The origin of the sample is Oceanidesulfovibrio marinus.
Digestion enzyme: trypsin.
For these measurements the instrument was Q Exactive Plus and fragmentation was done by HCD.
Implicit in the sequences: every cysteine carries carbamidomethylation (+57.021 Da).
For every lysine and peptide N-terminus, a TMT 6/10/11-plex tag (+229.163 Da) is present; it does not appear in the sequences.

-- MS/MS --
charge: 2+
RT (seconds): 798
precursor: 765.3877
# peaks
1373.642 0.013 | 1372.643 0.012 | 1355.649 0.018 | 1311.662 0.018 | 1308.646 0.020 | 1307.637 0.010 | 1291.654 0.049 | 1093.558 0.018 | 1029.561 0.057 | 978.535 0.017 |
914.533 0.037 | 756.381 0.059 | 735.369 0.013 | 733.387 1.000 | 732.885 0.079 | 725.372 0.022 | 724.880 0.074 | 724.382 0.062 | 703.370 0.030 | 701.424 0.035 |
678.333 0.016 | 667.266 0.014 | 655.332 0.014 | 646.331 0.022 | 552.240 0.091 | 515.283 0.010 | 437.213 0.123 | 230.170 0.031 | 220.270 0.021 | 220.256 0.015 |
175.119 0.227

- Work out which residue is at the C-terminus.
  Arginine, R.

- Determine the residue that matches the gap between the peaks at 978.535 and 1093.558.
  The spacing comes out at 115.023. That corresponds to aspartate (D), residue mass 115.027.

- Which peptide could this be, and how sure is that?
  M[Oxidation]KEDDFDR
How sure: very strong, 99%

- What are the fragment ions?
  175.119,y1
437.213,y3
552.240,y4
667.266,y5
978.535,b4
1093.558,b5
1355.649,b7
678.333,b7(2+)
914.533,b4-CH4SO
1029.561,b5-CH4SO
1291.654,b7-CH4SO
733.387,p-CH4SO(2+)
756.381,p-H2O(2+)
230.170,whole tag

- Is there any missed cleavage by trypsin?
  1, namely after K2.